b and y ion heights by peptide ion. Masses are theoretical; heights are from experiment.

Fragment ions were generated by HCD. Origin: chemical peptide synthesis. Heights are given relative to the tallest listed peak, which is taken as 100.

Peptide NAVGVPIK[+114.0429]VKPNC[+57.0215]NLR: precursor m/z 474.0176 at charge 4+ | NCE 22
484.942 / 100 = y11+++
726.909 / 42 = y11++
569.994 / 25 = y14+++
536.972 / 13 = y13+++
621.840 / 12 = y9++
186.087 / 10 = b2
500.771 / 9 = y8++
285.156 / 6 = b3
804.954 / 6 = y13++
414.896 / 5 = y9+++
342.177 / 4 = b4
441.246 / 4 = b5
517.964 / 4 = y12+++
593.673 / 4 = y15+++
451.237 / 3 = y7++
573.651 / 3 = b15+++
678.382 / 3 = y10++
773.372 / 3 = y6
538.298 / 2 = b6
387.190 / 1 = y6++
776.443 / 1 = y12++

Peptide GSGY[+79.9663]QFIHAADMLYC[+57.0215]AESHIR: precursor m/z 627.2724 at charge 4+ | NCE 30
872.404 / 100 = y7
712.374 / 99 = y6
641.337 / 64 = y5
614.245 / 58 = b11++
512.294 / 54 = y4
1035.468 / 53 = y8
436.706 / 32 = y7++
518.237 / 29 = y8++
788.010 / 21 = y19+++
837.380 / 21 = y14++
145.061 / 20 = b2
768.850 / 19 = y13++
425.262 / 16 = y3
558.589 / 16 = y14+++
175.119 / 15 = y1
288.203 / 14 = y2
679.765 / 12 = b12++
356.690 / 11 = y6++
256.651 / 9 = y4++
574.779 / 9 = y9++
1148.552 / 9 = y9
640.300 / 8 = y10++
213.135 / 7 = y3++
720.239 / 7 = b6
733.332 / 7 = y12++
769.003 / 7 = y18+++
445.112 / 6 = b4

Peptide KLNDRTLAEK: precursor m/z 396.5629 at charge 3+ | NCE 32
530.293 / 100 = y9++
147.113 / 64 = y1
473.751 / 37 = y8++
347.193 / 18 = y3
276.155 / 17 = y2
946.495 / 14 = y8
521.288 / 12 = b9++
359.216 / 7 = y6++
421.248 / 6 = b7++
460.277 / 6 = y4
832.452 / 6 = y7
912.526 / 6 = b8
364.706 / 4 = b6++
456.767 / 4 = b8++
471.256 / 4 = b4
717.425 / 4 = y6
841.489 / 4 = b7
314.182 / 3 = b5++
416.730 / 3 = y7++
561.324 / 3 = y5
627.357 / 1 = b5

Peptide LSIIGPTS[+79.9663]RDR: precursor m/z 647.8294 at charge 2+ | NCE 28
491.229 / 100 = y8++
175.119 / 86 = y1
434.687 / 79 = y7++
868.367 / 59 = y7
201.123 / 37 = b2
314.207 / 32 = b3
547.771 / 25 = y9++
591.287 / 22 = y10++
811.346 / 21 = y6
406.177 / 19 = y6++
981.451 / 16 = y8

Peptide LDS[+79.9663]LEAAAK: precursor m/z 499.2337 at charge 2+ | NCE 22
884.376 / 100 = y8
769.349 / 91 = y7
229.118 / 78 = b2
489.267 / 55 = y5
360.224 / 34 = y4
602.351 / 29 = y6
218.150 / 24 = y2
147.113 / 19 = y1
396.117 / 17 = b3
289.187 / 16 = y3
442.692 / 13 = y8++
638.243 / 6 = b5
780.318 / 5 = b7
851.355 / 3 = b8
709.280 / 2 = b6

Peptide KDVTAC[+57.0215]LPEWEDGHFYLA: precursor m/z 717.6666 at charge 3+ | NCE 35
788.397 / 100 = b7
675.313 / 92 = b6
203.139 / 52 = y2
515.282 / 46 = b5
819.865 / 39 = b14++
1014.492 / 32 = b9
343.198 / 25 = b3
893.399 / 24 = b15++
244.129 / 20 = b2
822.378 / 18 = y7
338.160 / 13 = b6++
444.245 / 13 = b4
1137.500 / 13 = y9
951.421 / 10 = y8
974.930 / 8 = b16++
1363.595 / 6 = y11
443.229 / 5 = b8++
650.330 / 5 = y5
682.301 / 5 = y11++
707.351 / 5 = y6
1501.663 / 4 = b13
366.202 / 3 = y3

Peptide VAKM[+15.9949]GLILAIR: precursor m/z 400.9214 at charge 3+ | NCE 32
472.324 / 100 = y4
359.240 / 68 = y3
175.119 / 46 = y1
585.408 / 32 = y5
288.203 / 17 = y2
616.349 / 17 = b6
446.243 / 12 = b4
755.514 / 11 = y7
171.113 / 8 = b2
729.433 / 6 = b7
902.549 / 6 = y8
503.265 / 4 = b5
515.826 / 4 = y9++
299.208 / 3 = b3
551.344 / 3 = y10++
236.666 / 2 = y4++
308.678 / 2 = b6++
698.492 / 1 = y6

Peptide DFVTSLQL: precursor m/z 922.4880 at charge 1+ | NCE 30
263.103 / 100 = b2
362.171 / 79 = b3
463.219 / 39 = b4
260.160 / 32 = y2
550.251 / 10 = b5
373.245 / 9 = y3
561.324 / 7 = y5
663.335 / 7 = b6

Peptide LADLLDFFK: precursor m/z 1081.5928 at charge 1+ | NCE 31
300.155 / 100 = b3
147.113 / 72 = y1
441.250 / 71 = y3
556.277 / 59 = y4
413.239 / 56 = b4
294.181 / 52 = y2
641.350 / 34 = b6
782.445 / 30 = y6
669.361 / 23 = y5
897.472 / 22 = y7
185.128 / 17 = b2

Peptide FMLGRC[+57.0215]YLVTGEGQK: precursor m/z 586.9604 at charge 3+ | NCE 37
619.305 / 100 = y6
740.882 / 65 = y13++
718.373 / 55 = y7
332.193 / 54 = y3
518.257 / 54 = y5
147.113 / 35 = y1
928.417 / 30 = b7
279.116 / 29 = b2
1041.501 / 26 = b8
684.340 / 22 = y12++
461.235 / 19 = y4
806.403 / 18 = y14++
765.353 / 15 = b6
831.457 / 11 = y8
275.171 / 8 = y2
605.323 / 8 = b5
994.520 / 6 = y9
1140.569 / 2 = b9